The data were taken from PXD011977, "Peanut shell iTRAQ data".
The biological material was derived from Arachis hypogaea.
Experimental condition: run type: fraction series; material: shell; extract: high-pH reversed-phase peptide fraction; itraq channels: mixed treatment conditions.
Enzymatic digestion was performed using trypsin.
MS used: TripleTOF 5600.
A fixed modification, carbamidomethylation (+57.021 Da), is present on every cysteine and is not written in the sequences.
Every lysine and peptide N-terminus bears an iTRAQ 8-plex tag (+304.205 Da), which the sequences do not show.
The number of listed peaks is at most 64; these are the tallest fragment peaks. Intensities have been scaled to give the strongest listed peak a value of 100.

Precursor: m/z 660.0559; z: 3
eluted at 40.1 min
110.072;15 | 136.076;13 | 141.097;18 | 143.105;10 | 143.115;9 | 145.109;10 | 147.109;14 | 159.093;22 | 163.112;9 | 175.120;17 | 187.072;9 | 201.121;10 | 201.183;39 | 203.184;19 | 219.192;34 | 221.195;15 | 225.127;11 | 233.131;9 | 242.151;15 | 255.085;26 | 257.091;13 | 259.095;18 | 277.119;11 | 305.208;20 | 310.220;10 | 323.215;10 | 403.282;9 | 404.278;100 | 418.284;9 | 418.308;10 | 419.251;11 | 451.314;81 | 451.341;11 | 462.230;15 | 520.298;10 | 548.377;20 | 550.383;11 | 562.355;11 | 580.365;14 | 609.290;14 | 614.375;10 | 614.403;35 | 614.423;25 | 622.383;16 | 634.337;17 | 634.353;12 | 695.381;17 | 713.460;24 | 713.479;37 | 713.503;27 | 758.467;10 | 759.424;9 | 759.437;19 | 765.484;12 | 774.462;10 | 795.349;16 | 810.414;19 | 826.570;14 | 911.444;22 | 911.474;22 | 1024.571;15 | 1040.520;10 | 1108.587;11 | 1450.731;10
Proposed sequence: VPLVIQLTDDEK
How sure: 99%
Mods: only the fixed ones
Calculated monoisotopic mass: 1977.1608 Da
Bond coverage: 9 of 11
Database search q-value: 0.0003
Precursor neutral mass: 1977.146 Da
Residues whose order the peaks leave open: P2-L3, Q6-L7
Matched peaks: {"404.28": "b1", "451.31": "y1", "562.36": "y2-H2O", "580.37": "y2", "614.42": "b3", "695.38": "y3", "713.48": "b4", "810.41": "y4", "826.57": "b5", "911.47": "y5"}